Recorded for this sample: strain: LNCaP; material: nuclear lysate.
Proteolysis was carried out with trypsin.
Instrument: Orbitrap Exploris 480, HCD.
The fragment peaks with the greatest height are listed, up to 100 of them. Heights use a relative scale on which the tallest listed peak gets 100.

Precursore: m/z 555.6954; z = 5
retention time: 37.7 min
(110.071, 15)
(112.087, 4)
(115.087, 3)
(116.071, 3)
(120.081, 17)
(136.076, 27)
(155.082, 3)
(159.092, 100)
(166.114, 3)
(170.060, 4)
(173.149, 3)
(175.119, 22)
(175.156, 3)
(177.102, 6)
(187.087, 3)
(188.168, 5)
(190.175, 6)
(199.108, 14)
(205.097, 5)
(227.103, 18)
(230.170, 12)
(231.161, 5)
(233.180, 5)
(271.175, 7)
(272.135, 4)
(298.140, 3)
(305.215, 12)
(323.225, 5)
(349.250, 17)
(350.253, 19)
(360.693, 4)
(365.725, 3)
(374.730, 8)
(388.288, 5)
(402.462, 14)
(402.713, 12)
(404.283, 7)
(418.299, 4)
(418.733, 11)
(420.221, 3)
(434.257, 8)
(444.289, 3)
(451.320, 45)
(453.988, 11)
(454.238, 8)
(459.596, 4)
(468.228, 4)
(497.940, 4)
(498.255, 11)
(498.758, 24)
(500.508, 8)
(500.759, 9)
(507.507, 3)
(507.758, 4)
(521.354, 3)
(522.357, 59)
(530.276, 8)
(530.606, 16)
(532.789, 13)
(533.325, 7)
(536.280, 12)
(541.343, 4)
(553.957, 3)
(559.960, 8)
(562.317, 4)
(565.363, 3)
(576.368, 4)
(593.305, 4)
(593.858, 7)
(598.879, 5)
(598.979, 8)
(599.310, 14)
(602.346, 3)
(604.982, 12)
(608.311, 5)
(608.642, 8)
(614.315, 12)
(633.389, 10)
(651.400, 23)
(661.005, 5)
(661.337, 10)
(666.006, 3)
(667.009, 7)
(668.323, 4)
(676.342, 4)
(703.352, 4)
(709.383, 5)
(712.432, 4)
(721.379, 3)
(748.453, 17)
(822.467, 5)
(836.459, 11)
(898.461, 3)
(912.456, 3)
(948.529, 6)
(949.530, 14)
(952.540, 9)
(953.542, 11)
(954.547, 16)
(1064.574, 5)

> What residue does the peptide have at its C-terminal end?
K, that is, lysine.

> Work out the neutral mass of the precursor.
2773.441 Da, where the mass equals 5 times (m/z − 1.00728).

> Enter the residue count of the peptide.
17 amino acid residues.

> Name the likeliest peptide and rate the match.
(tmtpro)-RPYDLDRRDDAYWPEAK(tmtpro)
Est. probability: 99%
Next best: none in contention

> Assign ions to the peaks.
451.32  y1
522.36  y2
651.40  y3
748.45  y4
374.73  y4++
231.16  b1++
836.46  b4
418.73  b4++
1064.57  b6
532.79  b6++
459.60  b8+++
497.94  b9+++
536.28  b10+++
559.96  b11+++
614.32  b12+++
676.34  b13+++
633.39  y3-H2O
365.73  y4-H2O++
541.34  b2-NH3
271.18  b2-NH3++
912.46  b12-NH3++
199.11  int PE-CO
227.10  int PE
272.14  int DR
298.14  int PEA
112.09  immonium R-NH3
136.08  immonium Y
159.09  immonium W
305.22  cleaved tag

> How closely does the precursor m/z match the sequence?
Expected m/z 555.6959; deviation -1.0 ppm.

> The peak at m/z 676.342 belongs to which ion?
What appears at m/z 676.342 is b13+++, namely the first 13 residues (RPYDLDRRDDAYW), charge 3+.

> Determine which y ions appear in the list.
y1, y2, y3 and y4.